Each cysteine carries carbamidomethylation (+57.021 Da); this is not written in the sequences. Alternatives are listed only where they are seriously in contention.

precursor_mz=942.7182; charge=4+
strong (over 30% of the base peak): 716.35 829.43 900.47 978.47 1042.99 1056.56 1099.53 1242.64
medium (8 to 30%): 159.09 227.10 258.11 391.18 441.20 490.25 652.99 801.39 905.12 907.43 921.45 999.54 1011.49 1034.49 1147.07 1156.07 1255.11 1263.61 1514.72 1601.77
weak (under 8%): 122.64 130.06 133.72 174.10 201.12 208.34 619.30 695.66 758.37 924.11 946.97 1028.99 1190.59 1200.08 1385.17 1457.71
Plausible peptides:
  GEAVLEQGHPHM[+15.9949]VLSPDAAELLSQWGVALPEVDEK | 99%
Intensity explained: 88%; Backbone bonds with an ion: 17 of 34; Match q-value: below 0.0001; Taxon: Toxoplasma gondii
Ion assignments:
391.18,y3+
490.25,y4+
716.35,y6+
829.43,y7+
900.47,y8+
999.54,y9+
1056.56,y10+
1242.64,y11+
1457.71,y13+
258.11,b3+
921.45,b9+
1514.72,b14+
1601.77,b15+
801.39,b15++
907.43,b17++
978.47,b19++
1042.99,b20++
695.66,b20+++
1099.53,b21++
1156.07,b22++
1263.61,b24++
1385.17,b26++
1034.49,b20-NH3++
1147.07,b22-H2O++
1190.59,b23-H2O++
1255.11,b24-NH3++
201.12,int LS
227.10,int PE
441.20,int PEVD
159.09,imm. W

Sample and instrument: The sample was prepared from Toxoplasma gondii ME49. Sample details: strain: ME49; extract: in-gel tryptic digest. Proteins were digested with trypsin. Instrument for these spectra: Orbitrap Eclipse.